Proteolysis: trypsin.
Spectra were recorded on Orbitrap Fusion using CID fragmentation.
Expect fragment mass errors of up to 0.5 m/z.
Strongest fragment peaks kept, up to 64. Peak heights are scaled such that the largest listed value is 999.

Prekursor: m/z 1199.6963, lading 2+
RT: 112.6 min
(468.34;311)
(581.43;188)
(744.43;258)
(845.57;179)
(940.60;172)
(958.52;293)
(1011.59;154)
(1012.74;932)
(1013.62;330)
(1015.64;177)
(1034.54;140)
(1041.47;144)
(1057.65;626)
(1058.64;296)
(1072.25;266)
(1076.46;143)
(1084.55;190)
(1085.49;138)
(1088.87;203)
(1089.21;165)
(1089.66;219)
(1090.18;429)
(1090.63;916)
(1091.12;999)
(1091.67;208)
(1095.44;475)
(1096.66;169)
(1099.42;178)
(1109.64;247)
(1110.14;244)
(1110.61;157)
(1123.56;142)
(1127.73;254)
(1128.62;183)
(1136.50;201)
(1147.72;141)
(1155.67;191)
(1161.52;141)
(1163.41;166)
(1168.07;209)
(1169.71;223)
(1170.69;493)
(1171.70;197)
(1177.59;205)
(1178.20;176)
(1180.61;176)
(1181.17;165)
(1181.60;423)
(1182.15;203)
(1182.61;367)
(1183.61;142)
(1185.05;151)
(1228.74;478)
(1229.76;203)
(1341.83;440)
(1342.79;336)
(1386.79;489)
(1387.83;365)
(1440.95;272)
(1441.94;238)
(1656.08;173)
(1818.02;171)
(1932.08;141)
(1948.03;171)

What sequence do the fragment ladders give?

A neutral mass of 2397.378 Da follows from the precursor at m/z 1199.6963 with charge 2+.

y series (read from the C-terminus; start 19.018, water plus a proton):
y? 1012.74: +993.72 = a gap of unknown composition
y? 1127.73: +114.99 = D
y? 1228.74: +101.01 = T
y? 1341.83: +113.09 = L/I
y? 1440.95: +99.12 = V
y? 1818.02: +377.07 = a gap of unknown composition
Whole peptide (MH+) minus the last y ion: 580.37 = a gap consistent with E + F, or E + M(+15.99), or L/I + Y, after taking off the terminal +304.21

b series from the N-terminal end, starting value H+ (1.007):
b1 468.34: +467.33 = Y with the terminal +304.21
b2 581.43: +113.09 = L/I
b3 744.43: +163.00 = Y
b4 845.57: +101.14 = T
b5 958.52: +112.95 = L/I
b6 1057.65: +99.13 = V
b7 1170.69: +113.04 = L/I
b9 1386.79: +216.10 = a gap consistent with C + L/I, or D + T, or E + S
b11 1948.03: +561.24 = a gap consistent with E + K(+304.21)
Remainder from the last b ion to MH+ minus water: 432.34 = K(+304.21)

These singly charged ions give only part of the sequence: [+304.2054]-YLYTLVLTD[561.24]K[+304.2054]. L is written for L/I.

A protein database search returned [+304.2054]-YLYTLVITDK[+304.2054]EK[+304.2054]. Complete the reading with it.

K[+304.2054]E weighs 561.343, for the gap of 561.24.
Total: 2397.429 Da calculated, 2397.378 Da from the precursor.

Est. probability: 0.99
Assignments:
b1	468.34
b2	581.43
b3	744.43
b4	845.57
b5-H2O	940.60
b5	958.52
y3	1012.74
y3 isotope	1013.62
b6	1057.65
b6 isotope	1058.64
y4-H2O	1109.64
y4	1127.73
y4 isotope	1128.62
b7	1170.69
b7 isotope	1171.70
y5	1228.74
y5 isotope	1229.76
y6	1341.83
y6 isotope	1342.79
b9	1386.79
b9 isotope	1387.83
y7	1440.95
y7 isotope	1441.94
y10	1818.02
b11	1948.03